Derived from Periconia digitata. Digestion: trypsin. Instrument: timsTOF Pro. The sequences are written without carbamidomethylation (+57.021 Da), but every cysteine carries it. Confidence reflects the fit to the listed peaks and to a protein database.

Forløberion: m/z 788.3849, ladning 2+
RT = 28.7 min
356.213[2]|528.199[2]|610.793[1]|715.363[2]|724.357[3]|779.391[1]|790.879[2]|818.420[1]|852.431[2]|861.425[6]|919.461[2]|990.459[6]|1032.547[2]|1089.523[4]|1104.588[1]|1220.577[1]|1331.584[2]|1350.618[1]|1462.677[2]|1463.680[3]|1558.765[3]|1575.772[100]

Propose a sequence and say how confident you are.
LLEMVEHSYEGIR (99%)

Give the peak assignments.
| m/z | ion |
|---|---|
| 356.21 | b3 |
| 610.79 | y10 2+ |
| 715.36 | b6 |
| 724.36 | y6 |
| 779.39 | p-H2O 2+ |
| 852.43 | b7 |
| 861.43 | y7 |
| 990.46 | y8 |
| 1089.52 | y9 |
| 1220.58 | y10 |
| 1331.58 | y11-H2O |
| 1462.68 | y12 |
| 1463.68 | y12 iso1 |
| 1575.77 | p |

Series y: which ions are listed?
y6, y7, y8, y9, y10 and y12.

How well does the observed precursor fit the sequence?
That is an error of -13.3 ppm, since the calculated m/z is 788.3954.

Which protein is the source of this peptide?
Importin N-terminal domain-containing protein (PDIGIT_LOCUS5063, A0A9W4XKM9), residues 712 to 724.

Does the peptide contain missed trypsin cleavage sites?
Missed cleavages: none.